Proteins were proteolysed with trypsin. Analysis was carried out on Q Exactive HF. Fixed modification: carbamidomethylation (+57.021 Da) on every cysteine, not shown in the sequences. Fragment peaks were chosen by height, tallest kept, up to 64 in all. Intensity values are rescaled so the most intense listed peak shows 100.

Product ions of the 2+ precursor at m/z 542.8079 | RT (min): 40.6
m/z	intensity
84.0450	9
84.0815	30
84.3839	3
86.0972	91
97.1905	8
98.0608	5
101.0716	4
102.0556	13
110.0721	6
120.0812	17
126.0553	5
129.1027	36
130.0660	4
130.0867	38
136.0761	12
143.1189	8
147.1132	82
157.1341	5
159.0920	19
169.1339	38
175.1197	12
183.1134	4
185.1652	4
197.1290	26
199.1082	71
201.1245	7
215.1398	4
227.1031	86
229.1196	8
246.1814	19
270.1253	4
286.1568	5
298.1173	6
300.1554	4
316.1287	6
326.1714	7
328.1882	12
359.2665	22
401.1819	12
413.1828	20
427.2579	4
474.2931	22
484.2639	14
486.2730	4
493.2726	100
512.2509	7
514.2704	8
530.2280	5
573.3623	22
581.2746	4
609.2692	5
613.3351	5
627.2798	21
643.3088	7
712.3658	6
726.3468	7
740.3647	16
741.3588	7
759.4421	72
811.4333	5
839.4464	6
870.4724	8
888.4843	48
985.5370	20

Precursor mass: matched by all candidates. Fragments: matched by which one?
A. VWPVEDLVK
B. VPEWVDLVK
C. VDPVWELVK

B, peptide VPEWVDLVK. Matched b and y ions stand at 9 for A, 13 for B and 7 for C.

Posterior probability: 99%
Annotation: 84.0450 = Imm-E-H2O | 84.0815 = Imm-K-NH3 | 86.0972 = Imm-L/I | 102.0556 = Imm-E | 129.1027 = y1-H2O | 130.0867 = y1-NH3 | 147.1132 = y1 | 159.0920 = Imm-W | 169.1339 = a2 | 197.1290 = b2 | 199.1082 = internal PE-CO | 201.1245 = internal DL-CO | 227.1031 = internal PE | 229.1196 = internal DL | 246.1814 = y2 | 286.1568 = internal WV | 298.1173 = internal EW-H2O | 316.1287 = internal EW | 326.1714 = b3 | 328.1882 = internal VDL | 359.2665 = y3 | 401.1819 = internal WVD | 413.1828 = internal PEW | 427.2579 = internal VDLV | 474.2931 = y4 | 484.2639 = y8-H2O++ | 493.2726 = y8++ | 512.2509 = b4 | 514.2704 = internal WVDL | 530.2280 = internal EWVD | 573.3623 = y5 | 627.2798 = internal PEWVD | 726.3468 = b6 | 740.3647 = internal PEWVDL | 759.4421 = y6 | 870.4724 = y7-H2O | 888.4843 = y7 | 985.5370 = y8